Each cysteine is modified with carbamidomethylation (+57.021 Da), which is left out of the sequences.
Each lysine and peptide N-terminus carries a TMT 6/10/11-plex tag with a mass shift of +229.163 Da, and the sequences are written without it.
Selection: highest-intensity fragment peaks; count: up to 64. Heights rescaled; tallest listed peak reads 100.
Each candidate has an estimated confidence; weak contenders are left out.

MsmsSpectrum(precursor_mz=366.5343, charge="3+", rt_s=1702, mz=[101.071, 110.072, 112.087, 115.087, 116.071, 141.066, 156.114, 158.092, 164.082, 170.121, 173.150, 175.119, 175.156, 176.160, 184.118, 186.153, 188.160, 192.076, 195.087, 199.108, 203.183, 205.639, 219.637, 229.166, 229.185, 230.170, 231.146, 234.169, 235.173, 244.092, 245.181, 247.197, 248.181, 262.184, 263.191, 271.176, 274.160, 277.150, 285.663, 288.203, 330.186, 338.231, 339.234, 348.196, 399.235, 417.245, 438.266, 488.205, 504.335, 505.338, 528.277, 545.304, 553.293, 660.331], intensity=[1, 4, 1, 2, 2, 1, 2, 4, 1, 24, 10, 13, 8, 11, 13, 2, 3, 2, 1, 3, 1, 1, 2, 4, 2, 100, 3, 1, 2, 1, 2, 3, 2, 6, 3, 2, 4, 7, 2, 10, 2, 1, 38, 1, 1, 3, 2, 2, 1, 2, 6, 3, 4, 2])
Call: HADQEIR (secure)
Chemical formula: C43[13C]4H77N14[15N]O15; Monoisotopic mass: 1096.5828 Da; Matched intensity: 65%; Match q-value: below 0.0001; Observed mass: 1096.581 Da
Fragment ions:
101.071 → imm. Q
110.072 → imm. H
112.087 → imm. R-NH3
158.092 → y1-NH3
175.119 → y1
184.118 → b1^2
219.637 → b2^2
230.170 → whole tag
271.176 → y2-NH3
277.150 → b3^2
288.203 → y2
339.234 → a1
399.235 → y3-H2O
417.245 → y3
438.266 → b2
528.277 → y4-NH3
545.304 → y4
553.293 → b3
660.331 → y5

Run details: Taxon: Mus musculus. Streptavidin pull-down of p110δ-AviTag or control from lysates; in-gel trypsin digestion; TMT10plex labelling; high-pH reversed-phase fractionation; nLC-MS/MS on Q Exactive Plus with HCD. Peptides were generated by digestion with trypsin. Acquisition: HCD on Q Exactive Plus.